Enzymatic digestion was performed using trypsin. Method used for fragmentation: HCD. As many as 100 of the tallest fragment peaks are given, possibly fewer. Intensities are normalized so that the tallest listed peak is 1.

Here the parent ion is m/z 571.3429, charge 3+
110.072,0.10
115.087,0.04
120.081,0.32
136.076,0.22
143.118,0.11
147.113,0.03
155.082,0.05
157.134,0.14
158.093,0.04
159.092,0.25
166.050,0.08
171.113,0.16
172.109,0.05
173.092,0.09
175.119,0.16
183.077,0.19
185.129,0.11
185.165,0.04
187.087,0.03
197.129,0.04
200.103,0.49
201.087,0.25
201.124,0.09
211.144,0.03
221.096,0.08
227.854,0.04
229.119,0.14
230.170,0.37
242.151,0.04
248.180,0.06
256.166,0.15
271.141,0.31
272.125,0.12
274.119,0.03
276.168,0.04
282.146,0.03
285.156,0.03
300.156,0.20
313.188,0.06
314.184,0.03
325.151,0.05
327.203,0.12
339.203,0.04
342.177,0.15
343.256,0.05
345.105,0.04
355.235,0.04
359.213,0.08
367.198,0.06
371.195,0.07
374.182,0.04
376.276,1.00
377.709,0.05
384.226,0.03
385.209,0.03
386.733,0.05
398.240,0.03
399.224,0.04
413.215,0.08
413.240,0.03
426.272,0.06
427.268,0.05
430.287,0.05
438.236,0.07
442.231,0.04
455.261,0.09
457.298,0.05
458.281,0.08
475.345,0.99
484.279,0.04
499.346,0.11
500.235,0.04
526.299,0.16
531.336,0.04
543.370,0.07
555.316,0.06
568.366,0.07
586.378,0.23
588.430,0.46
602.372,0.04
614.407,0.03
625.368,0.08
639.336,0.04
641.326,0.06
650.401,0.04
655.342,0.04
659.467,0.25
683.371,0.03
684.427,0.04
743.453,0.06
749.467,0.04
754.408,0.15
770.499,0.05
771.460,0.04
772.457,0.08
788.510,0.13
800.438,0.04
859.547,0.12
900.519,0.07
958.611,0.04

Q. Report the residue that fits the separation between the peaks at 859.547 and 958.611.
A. With a residue mass of 99.068, valine (V) matches the gap of 99.064.

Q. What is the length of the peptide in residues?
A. The peptide has 15 residues.

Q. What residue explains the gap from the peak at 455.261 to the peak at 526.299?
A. The distance between the peaks is 71.038, which fits the residue mass of alanine (A), 71.037.

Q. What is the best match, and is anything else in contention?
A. AQAAIAVEVAEALVK(tmt) (0.99)

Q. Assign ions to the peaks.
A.
  143.118 int(AV-CO)
  157.134 int(AI-CO)
  171.113 int(AV)
  172.109 a2
  173.092 int(AE-CO)
  183.077 b2-NH3
  185.129 int(AI)
  200.103 b2
  201.087 int(AE)
  201.124 int(VE-CO)
  229.119 int(VE)
  230.170 whole tag
  256.166 int(AAI)
  271.141 b3
  272.125 int(AEA)
  282.146 int(AVE-H2O)
  300.156 int(AVE)
  314.184 a4
  325.151 b4-NH3
  327.203 int(AAIA)
  342.177 b4
  355.235 int(AIAV)
  371.195 int(VAEA)
  376.276 y1
  384.226 int(QAAI)
  385.209 int(AEAL)
  399.224 int(AVEV)
  413.240 int(IAVE)
  427.268 a5
  438.236 b5-NH3
  455.261 b5
  475.345 y2
  526.299 b6
  588.430 y3
  625.368 b7
  659.467 y4
  754.408 b8
  770.499 y5-H2O
  788.510 y5
  859.547 y6
  958.611 y7

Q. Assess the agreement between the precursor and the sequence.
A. The mass error is -0.8 ppm, as the calculated m/z is 571.3434.

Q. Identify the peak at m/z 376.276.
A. The peak at m/z 376.276 comes from y1, that is, the last residue (K), charge 1+.